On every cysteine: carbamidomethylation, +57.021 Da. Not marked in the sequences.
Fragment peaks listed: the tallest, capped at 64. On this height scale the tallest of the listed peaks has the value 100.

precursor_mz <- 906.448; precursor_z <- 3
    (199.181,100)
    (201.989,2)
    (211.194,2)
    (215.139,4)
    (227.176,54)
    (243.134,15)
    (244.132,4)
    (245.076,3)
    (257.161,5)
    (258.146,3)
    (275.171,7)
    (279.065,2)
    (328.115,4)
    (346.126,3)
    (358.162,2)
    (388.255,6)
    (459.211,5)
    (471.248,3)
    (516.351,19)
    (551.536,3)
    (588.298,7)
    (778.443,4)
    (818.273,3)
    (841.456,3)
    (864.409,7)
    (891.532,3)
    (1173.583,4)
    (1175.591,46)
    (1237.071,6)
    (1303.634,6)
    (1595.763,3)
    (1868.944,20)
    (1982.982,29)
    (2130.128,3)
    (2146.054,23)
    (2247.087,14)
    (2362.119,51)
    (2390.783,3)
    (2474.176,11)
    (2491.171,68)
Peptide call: ILEDTYNGMSESEKTQLFDKIQK
Estimated confidence: almost certain, 99%
Mods: none | Molecular formula: C118H189N29O42S | Calculated monoisotopic mass: 2716.3266 Da | Cleavages seen: 11 of 22 | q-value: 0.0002 | Source protein: Beta propeller domain containing protein (NVIE_002220, A0A060HML7) | Residues whose order the peaks leave open: G8-Q16, F18-D19, Q22-K23
Interpreted peaks:
  199.18 a2
  2491.17 y21
  227.18 b2
  2362.12 y20
  1982.98 y17
  2146.05 y18
  1868.94 y16
  516.35 y4
  243.13 internal LE
  2247.09 y19
  275.17 y2
  1237.07 y21-H2O++
  388.26 y3
  257.16 y2-H2O
  459.21 internal LEDT
  328.12 internal EDT-H2O
  215.14 internal LE-CO
  778.44 y6
  891.53 y7
  258.15 y2-NH3
  245.08 internal ED
  346.13 internal EDT
  471.25 b4
  358.16 internal LED

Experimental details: Species: Nitrososphaera viennensis EN76. Conditions of this sample: strain: EN76; material: cells; treatment: copper limitation (TETA chelator); time: 13 days; extract: TRIzol protein extract. Peptides were produced with trypsin as the protease. Note that the instrument was Q Exactive Plus. The software merged each recognised isotope cluster into one peak at charge 1.